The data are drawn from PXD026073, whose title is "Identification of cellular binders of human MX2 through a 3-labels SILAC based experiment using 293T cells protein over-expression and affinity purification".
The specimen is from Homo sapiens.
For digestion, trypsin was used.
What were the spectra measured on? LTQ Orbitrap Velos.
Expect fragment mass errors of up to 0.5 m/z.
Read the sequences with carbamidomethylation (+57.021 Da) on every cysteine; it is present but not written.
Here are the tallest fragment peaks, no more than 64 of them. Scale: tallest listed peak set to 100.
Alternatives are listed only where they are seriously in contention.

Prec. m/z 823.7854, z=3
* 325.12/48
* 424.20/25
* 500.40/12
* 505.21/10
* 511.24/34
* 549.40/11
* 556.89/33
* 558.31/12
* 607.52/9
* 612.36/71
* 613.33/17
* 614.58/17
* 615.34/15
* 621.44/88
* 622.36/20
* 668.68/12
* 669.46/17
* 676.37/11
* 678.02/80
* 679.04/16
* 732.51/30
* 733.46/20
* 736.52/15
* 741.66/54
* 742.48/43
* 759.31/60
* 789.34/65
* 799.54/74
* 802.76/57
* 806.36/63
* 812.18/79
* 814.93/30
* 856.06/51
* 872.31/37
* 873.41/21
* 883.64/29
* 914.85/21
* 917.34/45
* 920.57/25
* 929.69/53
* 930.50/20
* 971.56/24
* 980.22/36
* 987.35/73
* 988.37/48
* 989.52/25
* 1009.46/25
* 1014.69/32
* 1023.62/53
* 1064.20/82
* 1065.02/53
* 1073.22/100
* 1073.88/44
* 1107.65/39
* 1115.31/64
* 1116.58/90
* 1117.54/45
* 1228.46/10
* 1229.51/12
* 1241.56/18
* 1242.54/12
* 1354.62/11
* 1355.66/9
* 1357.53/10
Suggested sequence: TLR[+6.0201]DPSLPLLELQDIM[+15.9949]TSVSGR[+6.0201] - 0.99
Molecular formula: C93[13C]12H181N29O36S; Calculated mass: 2468.3347 Da; Mass error: -0.1 ppm; Matched intensity: 61%; Bond coverage: 14 of 21; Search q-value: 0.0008; From protein: Acetyl-CoA carboxylase 1 (ACACA, Q13085); Position in protein: 888-909; Order taken from the database: T1-S6, P8-L9, G21-R22
Annotation:
325.12,y3+
424.20,y4+
500.40,b9++
511.24,y5+
556.89,b10++
558.31,y10++
612.36,y6+
613.33,y6+ isotope
614.58,y11++
621.44,b11++
676.37,b6+
678.02,b12++
741.66,b13++
759.31,y7+
789.34,b7+
799.54,b14++
856.06,b15++
872.31,y8+
873.41,y8+ isotope
920.57,b16-H2O++
929.69,b16++
971.56,a9+ or b17-NH3++
980.22,b17++
987.35,y9+
988.37,y9+ isotope
1023.62,b18++
1073.22,b19++
1115.31,y10+
1116.58,b20++
1228.46,y11+
1241.56,b11+
1242.54,b11+ isotope
1354.62,b12+
1355.66,b12+ isotope
1357.53,y12+